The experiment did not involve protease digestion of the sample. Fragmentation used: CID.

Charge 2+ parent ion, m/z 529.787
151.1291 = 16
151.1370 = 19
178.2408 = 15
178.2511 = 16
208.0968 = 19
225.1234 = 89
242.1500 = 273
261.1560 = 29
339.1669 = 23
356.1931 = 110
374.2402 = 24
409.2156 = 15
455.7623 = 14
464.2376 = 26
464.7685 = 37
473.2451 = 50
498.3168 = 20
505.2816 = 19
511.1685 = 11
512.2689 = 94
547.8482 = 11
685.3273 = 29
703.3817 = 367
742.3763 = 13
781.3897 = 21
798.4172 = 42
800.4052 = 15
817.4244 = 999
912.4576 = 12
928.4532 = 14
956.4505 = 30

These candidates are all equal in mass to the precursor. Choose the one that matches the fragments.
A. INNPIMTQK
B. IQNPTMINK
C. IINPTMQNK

Answer: B
The counts of b and y ions that match are 2 for A, 12 for B and 4 for C.

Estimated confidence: 0.99
Matched peaks: 225.1234: b2-NH3+, 242.1500: b2+, 261.1560: y2+, 339.1669: b3-NH3+, 356.1931: b3+, 374.2402: y3+, 409.2156: y7++, 464.2376: y8-H2O++, 473.2451: y8++, 505.2816: y4+, 685.3273: b6+, 703.3817: y6+, 781.3897: b7-NH3+, 798.4172: b7+, 800.4052: y7-NH3+, 817.4244: y7+, 912.4576: b8+, 928.4532: y8-NH3+